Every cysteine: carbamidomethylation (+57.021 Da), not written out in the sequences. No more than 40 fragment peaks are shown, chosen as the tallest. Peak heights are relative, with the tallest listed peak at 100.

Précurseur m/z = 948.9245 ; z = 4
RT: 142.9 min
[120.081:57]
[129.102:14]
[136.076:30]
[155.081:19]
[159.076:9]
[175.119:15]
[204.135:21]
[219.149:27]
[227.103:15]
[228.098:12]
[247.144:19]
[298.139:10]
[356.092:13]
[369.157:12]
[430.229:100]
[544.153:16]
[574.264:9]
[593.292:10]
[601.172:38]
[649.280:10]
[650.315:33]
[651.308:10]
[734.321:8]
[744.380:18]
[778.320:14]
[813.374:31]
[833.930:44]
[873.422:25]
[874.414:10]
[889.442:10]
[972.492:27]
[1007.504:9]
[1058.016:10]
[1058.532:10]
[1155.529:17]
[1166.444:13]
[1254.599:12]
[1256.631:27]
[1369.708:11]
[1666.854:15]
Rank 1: FVEDSAESEDGVSASAFDFTVSNFVDNLYGYPEGK
How sure: strong
Elemental formula: C169H238N38O62
Mass error: +1.3 ppm
Intensity explained: 53%
Bonds covered: 11 of 34
Protein match: Neuroligin-2 (Nlgn2, Q69ZK9)
Location: 390-424
Protein's organism: Mus musculus
Observed mass: 3791.669 Da
Ions assigned: imm. F = 120.081, y1-H2O = 129.102, imm. Y = 136.076, internal SA = 159.076, y2 = 204.135, a2 = 219.149, internal PE = 227.103, b2 = 247.144, y4 = 430.229, y5 = 593.292, b6 = 649.280, y6 = 650.315, b7 = 778.320, y7 = 813.374, y10 = 1155.529, b11 = 1166.444, y11 = 1254.599

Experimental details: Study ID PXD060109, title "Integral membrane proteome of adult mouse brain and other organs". The sample material stems from Mus musculus. Sample details: genotype: wild type; material: forebrain; extract: integral membrane fraction (carbonate-extracted); time: adult. The proteins had been digested by trypsin.